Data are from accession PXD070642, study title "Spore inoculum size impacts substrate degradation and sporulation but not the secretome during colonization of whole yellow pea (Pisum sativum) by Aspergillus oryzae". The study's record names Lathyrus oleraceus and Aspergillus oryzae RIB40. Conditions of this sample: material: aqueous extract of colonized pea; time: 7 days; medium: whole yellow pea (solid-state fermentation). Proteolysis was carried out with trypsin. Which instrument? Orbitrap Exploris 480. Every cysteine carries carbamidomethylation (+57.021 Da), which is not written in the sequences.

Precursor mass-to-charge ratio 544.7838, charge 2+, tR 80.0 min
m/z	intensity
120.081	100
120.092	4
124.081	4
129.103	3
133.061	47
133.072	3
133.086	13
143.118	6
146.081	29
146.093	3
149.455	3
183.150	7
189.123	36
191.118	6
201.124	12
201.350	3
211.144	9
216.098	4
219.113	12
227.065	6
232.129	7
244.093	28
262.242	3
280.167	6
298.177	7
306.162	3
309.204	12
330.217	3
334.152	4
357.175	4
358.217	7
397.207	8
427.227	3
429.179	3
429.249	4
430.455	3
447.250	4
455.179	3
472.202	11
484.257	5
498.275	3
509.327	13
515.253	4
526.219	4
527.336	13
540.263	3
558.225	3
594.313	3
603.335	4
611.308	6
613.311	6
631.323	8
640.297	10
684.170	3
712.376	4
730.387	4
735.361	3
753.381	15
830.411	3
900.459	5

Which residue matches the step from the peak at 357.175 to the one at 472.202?
Subtraction gives 115.027, which matches the residue mass of aspartate (D) (115.027).

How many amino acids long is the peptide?
The peptide is 10 residues long.

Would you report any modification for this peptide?
No, there is none to report.

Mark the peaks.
{"immonium F": 120.081, "int PL-CO": 183.150, "y2": 189.123, "int FA-CO": 191.118, "int PL": 211.144, "a2": 216.098, "int FA": 219.113, "b2-NH3": 227.065, "b2": 244.093, "b3": 357.175, "int LDAP": 397.207, "int APLF": 429.249, "b4-NH3": 455.179, "b4": 472.202, "b5-NH3": 526.219, "b6": 640.297, "b7-H2O": 735.361, "b7": 753.381, "b8": 900.459}

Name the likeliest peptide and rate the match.
DQLDAPLFAV
Reliability: 99%

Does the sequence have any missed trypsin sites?
Zero.